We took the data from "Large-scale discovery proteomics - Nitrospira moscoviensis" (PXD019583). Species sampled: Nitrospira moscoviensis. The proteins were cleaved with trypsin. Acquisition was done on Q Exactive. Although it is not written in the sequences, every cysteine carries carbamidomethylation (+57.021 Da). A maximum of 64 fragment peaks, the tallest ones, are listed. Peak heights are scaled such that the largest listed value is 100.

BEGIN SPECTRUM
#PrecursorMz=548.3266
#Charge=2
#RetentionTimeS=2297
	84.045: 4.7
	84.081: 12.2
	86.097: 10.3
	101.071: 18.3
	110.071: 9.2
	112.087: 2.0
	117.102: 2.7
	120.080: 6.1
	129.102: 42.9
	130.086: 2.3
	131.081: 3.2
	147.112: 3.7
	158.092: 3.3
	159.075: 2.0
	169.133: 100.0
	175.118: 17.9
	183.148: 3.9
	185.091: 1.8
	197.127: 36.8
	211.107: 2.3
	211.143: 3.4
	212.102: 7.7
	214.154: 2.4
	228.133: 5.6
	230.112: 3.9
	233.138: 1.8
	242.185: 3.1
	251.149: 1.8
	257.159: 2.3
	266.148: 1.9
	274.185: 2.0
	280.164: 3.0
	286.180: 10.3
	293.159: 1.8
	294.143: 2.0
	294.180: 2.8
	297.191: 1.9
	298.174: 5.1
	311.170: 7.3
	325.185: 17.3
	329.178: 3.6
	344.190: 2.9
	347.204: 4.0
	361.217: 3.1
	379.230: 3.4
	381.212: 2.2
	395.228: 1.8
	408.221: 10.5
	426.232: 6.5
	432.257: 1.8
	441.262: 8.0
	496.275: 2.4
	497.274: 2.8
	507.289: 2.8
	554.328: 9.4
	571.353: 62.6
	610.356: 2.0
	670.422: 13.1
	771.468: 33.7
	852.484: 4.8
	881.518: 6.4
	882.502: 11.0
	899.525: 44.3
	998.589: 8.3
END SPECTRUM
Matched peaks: 169.133 -> a2 | 571.353 -> y5 | 899.525 -> y8 | 197.127 -> b2 | 771.468 -> y7 | 101.071 -> immonium Q | 175.118 -> y1 | 325.185 -> b3 | 670.422 -> y6 | 882.502 -> y8-NH3 | 408.221 -> b4-H2O | 286.180 -> y5^2 | 86.097 -> immonium L/I | 554.328 -> y5-NH3 | 998.589 -> y9 | 441.262 -> y8-H2O^2 | 212.102 -> int. QT-H2O | 311.170 -> int. VQT-H2O | 426.232 -> b4 | 881.518 -> y8-H2O | 228.133 -> int. VQ | 298.174 -> int. TVP | 84.045 -> immonium Q-NH3 | 183.148 -> int. PL-CO | 230.112 -> int. QT | 329.178 -> int. VQT | 211.143 -> int. PL | 158.092 -> y1-NH3 | 361.217 -> y3 | 280.164 -> int. TVP-H2O | 344.190 -> y3-NH3 | 507.289 -> b5-H2O | 257.159 -> y2-NH3 | 274.185 -> y2 | 112.087 -> immonium R-NH3 | 297.191 -> a3
Proposed peptide: PVQTVPLSVR (very strong)
Error: -5.6 ppm
Intensity explained: 79%
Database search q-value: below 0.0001
From protein: YjbQ family protein (NITMOv2_0798, A0A0K2G8E6)
Order taken from the database: P6-L7